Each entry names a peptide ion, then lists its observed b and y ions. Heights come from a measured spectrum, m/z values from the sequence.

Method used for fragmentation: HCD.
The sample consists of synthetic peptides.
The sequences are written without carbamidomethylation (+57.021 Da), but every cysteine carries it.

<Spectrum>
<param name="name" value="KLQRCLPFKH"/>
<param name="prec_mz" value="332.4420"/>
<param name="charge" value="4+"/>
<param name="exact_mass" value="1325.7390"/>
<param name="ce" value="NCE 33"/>
<m_z>156.077 263.677 264.650 284.172 343.692 362.527 391.230 400.234 431.240 528.293 543.287</m_z>
<h>100 4 8 12 6 1 2 4 7 10 3</h>
<annotation>"y1" "b4++" "y4++" "y2" "b5++" "y8+++" "b9+++" "b6++" "y3" "y4" "y8++"</annotation>
</Spectrum>

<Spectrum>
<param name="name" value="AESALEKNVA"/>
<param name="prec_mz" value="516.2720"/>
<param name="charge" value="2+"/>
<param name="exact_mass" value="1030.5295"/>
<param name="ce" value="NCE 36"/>
<m_z>189.123 201.087 288.119 303.166 337.198 359.156 431.261 472.240 560.304 601.283 673.388 729.378 744.425 831.457 843.421 942.489</m_z>
<h>10 100 27 3 3 8 33 9 20 9 15 6 5 12 37 2</h>
<annotation>"y2" "b2" "b3" "y3" "y6++" "b4" "y4" "b5" "y5" "b6" "y6" "b7" "y7" "y8" "b8" "b9"</annotation>
</Spectrum>

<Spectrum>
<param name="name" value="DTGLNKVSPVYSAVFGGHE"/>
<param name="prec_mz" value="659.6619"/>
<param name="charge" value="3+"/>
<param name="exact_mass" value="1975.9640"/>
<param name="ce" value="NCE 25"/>
<m_z>148.060 217.082 273.619 274.103 285.119 323.153 342.141 387.187 399.162 402.188 408.217 456.743 483.719 501.230 506.277 546.231 581.780 587.809 629.325 631.325 645.299 666.843 716.336 728.394 789.912 795.899 803.368 815.426 818.422 852.441 880.952 915.463 966.432 1011.547 1065.500 1162.553 1174.610 1249.585 1261.642 1332.679</m_z>
<h>10 14 2 3 8 5 11 6 51 6 4 34 20 3 20 100 21 27 3 29 82 17 43 11 3 8 53 28 3 2 16 3 37 41 1 3 5 2 1 3</h>
<annotation>"y1" "b2" "y5++" "b3" "y2" "y6++" "y3" "b4" "y4" "y8++" "b8++" "b9++" "y9++" "b5" "b10++" "y5" "y11++" "b11++" "b6" "b12++" "y6" "b13++" "y7" "b7" "b15++" "y15++" "y8" "b8" "b16++" "y16++" "y17++" "b18++" "y9" "b10" "y10" "y11" "b11" "y12" "b12" "b13"</annotation>
</Spectrum>

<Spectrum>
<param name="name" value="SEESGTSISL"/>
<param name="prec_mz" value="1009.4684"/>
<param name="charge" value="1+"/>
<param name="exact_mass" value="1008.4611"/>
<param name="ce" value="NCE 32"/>
<m_z>217.082 219.134 332.218 346.124 419.250 433.157 490.178 520.298 577.319 591.226 664.351 678.258 791.342 878.374</m_z>
<h>95 39 8 100 4 52 27 5 4 41 4 37 13 8</h>
<annotation>"b2" "y2" "y3" "b3" "y4" "b4" "b5" "y5" "y6" "b6" "y7" "b7" "b8" "b9"</annotation>
</Spectrum>

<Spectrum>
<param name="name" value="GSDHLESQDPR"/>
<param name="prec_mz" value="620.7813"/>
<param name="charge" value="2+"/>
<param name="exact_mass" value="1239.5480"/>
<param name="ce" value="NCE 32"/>
<m_z>175.119 272.172 397.147 491.241 510.231 602.289 639.273 726.305 731.332 844.416 854.364 969.391</m_z>
<h>4 100 7 2 11 3 8 2 6 4 1 28</h>
<annotation>"y1" "y2" "b4" "y8++" "b5" "y5" "b6" "b7" "y6" "y7" "b8" "b9"</annotation>
</Spectrum>

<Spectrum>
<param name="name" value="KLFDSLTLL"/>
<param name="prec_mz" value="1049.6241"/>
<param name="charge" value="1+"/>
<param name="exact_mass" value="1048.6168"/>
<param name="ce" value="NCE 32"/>
<m_z>242.186 245.186 346.234 389.255 504.282 591.314 704.398 805.445 808.445 918.529</m_z>
<h>13 4 3 31 80 33 93 84 3 100</h>
<annotation>"b2" "y2" "y3" "b3" "b4" "b5" "b6" "b7" "y7" "b8"</annotation>
</Spectrum>

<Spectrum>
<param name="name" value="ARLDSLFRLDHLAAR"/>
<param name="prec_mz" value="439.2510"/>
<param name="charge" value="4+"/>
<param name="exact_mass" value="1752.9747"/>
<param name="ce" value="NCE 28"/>
<m_z>175.119 215.642 228.146 246.156 284.172 317.193 404.572 430.277 433.582 442.242 456.257 476.278 479.937 480.275 503.616 509.619 536.817 543.289 549.812 567.336 594.330 606.354 649.870 656.373 662.860</m_z>
<h>8 15 1 14 10 87 1 42 27 38 18 1 7 8 4 2 1 8 12 1 100 2 2 2 89</h>
<annotation>"y1" "y4++" "b2" "y2" "y5++" "y3" "y10+++" "y4" "y11+++" "b11+++" "b4" "y8++" "b12+++" "b8++" "b13+++" "y13+++" "b9++" "b5" "y9++" "y5" "b10++" "y10++" "y11++" "b6" "b11++"</annotation>
</Spectrum>

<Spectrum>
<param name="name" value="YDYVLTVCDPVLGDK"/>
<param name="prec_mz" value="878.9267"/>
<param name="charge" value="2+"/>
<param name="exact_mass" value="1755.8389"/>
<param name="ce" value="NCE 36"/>
<m_z>147.113 262.140 279.098 319.161 432.245 442.161 531.314 541.229 628.366 743.393 903.424 1002.492 1103.540 1216.624 1315.693</m_z>
<h>7 5 81 26 45 51 4 6 100 11 21 14 22 16 2</h>
<annotation>"y1" "y2" "b2" "y3" "y4" "b3" "y5" "b4" "y6" "y7" "y8" "y9" "y10" "y11" "y12"</annotation>
</Spectrum>

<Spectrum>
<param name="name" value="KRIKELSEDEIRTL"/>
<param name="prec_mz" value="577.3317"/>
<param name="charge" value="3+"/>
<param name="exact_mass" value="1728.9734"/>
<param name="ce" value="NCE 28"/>
<m_z>132.102 233.150 328.216 384.758 389.251 428.274 481.743 492.795 502.335 526.382 550.309 614.830 631.377 655.425 746.404 768.509 801.446 875.447 962.479</m_z>
<h>10 10 17 98 27 62 7 77 45 12 42 43 43 18 100 20 10 52 62</h>
<annotation>"y1" "y2" "b5++" "b6++" "y3" "b7++" "y8++" "b8++" "y4" "b4" "b9++" "b10++" "y5" "b5" "y6" "b6" "y13++" "y7" "y8"</annotation>
</Spectrum>

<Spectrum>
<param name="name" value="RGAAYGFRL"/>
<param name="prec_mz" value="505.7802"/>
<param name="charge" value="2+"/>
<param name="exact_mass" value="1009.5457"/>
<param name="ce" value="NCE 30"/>
<m_z>132.102 285.167 288.203 288.648 356.204 362.182 440.233 492.293 519.267 576.289 655.356 723.357 726.393 797.430 854.452</m_z>
<h>22 3 4 6 15 3 100 11 31 47 9 41 8 11 43</h>
<annotation>"y1" "b3" "y2" "b6++" "b4" "b7++" "b8++" "y4" "b5" "b6" "y5" "b7" "y6" "y7" "y8"</annotation>
</Spectrum>

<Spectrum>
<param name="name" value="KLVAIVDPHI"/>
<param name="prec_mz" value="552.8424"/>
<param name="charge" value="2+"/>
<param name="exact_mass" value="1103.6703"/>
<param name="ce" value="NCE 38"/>
<m_z>132.102 242.186 269.161 341.255 366.214 412.292 481.241 525.376 580.309 624.444 693.393 739.471 764.430 836.524 863.499 976.583</m_z>
<h>2 7 47 10 100 10 5 8 4 4 4 11 7 1 6 2</h>
<annotation>"y1" "b2" "y2" "b3" "y3" "b4" "y4" "b5" "y5" "b6" "y6" "b7" "y7" "b8" "y8" "y9"</annotation>
</Spectrum>